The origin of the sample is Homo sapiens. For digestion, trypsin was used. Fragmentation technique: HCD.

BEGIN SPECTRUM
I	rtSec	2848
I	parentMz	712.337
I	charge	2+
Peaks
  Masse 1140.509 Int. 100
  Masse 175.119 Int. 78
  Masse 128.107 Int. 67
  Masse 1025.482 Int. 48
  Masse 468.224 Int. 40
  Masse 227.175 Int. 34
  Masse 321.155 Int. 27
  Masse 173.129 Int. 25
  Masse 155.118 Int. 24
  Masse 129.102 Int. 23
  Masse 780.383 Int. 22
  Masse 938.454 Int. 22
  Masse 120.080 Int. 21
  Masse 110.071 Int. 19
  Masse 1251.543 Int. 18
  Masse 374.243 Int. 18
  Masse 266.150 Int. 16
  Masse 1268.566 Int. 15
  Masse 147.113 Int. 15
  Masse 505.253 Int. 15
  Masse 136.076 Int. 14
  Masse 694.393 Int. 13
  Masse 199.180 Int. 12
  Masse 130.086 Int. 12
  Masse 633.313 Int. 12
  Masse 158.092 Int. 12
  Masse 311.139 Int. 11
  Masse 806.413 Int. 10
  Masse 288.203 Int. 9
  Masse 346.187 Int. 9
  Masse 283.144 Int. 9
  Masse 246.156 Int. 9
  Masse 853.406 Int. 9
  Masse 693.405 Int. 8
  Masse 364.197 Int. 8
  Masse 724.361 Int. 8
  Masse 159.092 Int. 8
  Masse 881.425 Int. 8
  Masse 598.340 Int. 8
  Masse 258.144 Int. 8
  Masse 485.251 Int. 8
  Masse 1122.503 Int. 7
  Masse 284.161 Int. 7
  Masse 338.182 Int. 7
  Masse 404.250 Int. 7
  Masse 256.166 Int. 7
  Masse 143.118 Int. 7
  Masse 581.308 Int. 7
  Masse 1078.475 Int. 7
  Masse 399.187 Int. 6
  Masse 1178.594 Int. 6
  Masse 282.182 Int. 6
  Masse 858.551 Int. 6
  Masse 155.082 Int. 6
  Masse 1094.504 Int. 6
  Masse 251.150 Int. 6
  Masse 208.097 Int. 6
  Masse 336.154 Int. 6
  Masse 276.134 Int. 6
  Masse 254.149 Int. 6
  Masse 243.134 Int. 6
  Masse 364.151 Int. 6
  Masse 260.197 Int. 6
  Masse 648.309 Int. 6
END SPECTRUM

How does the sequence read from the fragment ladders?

Precursor (2+) at m/z 712.337: neutral mass 1422.659 Da.

y-ion ladder, read starting at the C-terminus, from H2O plus a proton (19.018):
y1 175.119: +156.101 = R
y2 246.156: +71.037 = A
y4 505.253: +259.097 = maybe C(+57.02) + V, or M + Q; order not shown
y5 633.313: +128.060 = Q
y6 780.383: +147.070 = F
y7 881.425: +101.042 = T
y8 938.454: +57.029 = G
y9 1025.482: +87.028 = S
y10 1140.509: +115.027 = D
y11 1268.566: +128.057 = Q
From the last y ion to the whole peptide (MH+): 155.10 = L/I with the terminal +42.01

b series, N-terminal residue first, counted from a proton (1.007):
b? 284.161: +283.154 = a gap, not read here
b? 399.187: +115.026 = D

Sequence with mass gaps: (+42.01)-LQDSGTFQ<gap 259.097>AR. L is written for L/I.

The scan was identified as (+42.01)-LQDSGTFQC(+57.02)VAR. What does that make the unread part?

Gap 259.097 -> C(+57.02)V (259.099)
Total: 1422.656 Da calculated, 1422.659 Da from the precursor.

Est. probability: 0.99
Identified fragments:
175.119	y(1)
246.156	y(2)
505.253	y(4)
633.313	y(5)
780.383	y(6)
881.425	y(7)
938.454	y(8)
1025.482	y(9)
1140.509	y(10)
1268.566	y(11)
284.161	b(2)
399.187	b(3)
158.092	y(1)-NH3
1122.503	y(10)-H2O
1251.543	y(11)-NH3
266.150	b(2)-H2O
128.107	a(1)
256.166	a(2)
276.134	int FQ
120.080	Imm-F